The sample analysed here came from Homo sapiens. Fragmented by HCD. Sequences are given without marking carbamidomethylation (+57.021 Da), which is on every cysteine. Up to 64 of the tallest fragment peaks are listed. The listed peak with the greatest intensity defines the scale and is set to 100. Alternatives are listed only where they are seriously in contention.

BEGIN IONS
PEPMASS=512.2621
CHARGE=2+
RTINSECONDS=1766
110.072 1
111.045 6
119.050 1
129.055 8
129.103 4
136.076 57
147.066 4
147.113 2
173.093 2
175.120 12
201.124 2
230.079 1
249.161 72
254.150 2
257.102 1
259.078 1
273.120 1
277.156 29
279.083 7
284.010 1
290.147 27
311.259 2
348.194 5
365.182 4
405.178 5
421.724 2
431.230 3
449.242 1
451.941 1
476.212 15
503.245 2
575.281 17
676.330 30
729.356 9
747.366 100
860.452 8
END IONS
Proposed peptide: YLATVADDR (99%)
Modified residues: none
Precursor mass error: +6.2 ppm
Bond coverage: 8 of 8
Protein match: WD repeat and SOCS box-containing protein 2 (WSB2, Q9NYS7)
Residues: 307-315
Species: Homo sapiens
Precursor neutral mass: 1022.510 Da
What each peak is: 136.076 is imm. Y, 173.093 is internal-AT, 175.120 is y1+, 201.124 is internal-TV, 249.161 is a2+, 273.120 is y2-NH3+, 277.156 is b2+, 290.147 is y2+, 348.194 is b3+, 365.182 is y7-H2O++, 405.178 is y3+, 421.724 is y8-H2O++, 431.230 is b4-H2O+, 449.242 is b4+, 476.212 is y4+, 575.281 is y5+, 676.330 is y6+, 729.356 is y7-H2O+, 747.366 is y7+, 860.452 is y8+